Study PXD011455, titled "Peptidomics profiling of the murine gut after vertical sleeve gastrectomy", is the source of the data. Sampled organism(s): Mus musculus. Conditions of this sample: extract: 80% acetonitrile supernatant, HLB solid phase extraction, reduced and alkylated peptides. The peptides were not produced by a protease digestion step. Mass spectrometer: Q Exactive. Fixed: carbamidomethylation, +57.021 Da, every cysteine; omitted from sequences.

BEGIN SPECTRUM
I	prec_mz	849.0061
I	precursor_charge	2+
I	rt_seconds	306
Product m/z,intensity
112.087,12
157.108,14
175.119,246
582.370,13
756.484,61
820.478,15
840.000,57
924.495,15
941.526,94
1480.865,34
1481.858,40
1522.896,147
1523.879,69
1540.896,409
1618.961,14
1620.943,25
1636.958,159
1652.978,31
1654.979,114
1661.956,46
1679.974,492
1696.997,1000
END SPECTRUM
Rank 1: RVTIMPKDIQLARR (about even, 60%)
Matched peaks:
- imm R-17, 112.09
- y1-18, 157.11
- y1, 175.12
- y6, 756.48
- prec-18^2, 840.00
- b8-17, 924.50
- b8, 941.53
- b13, 1522.90
- y13-17, 1523.88
- y13, 1540.90
- prec, 1697.00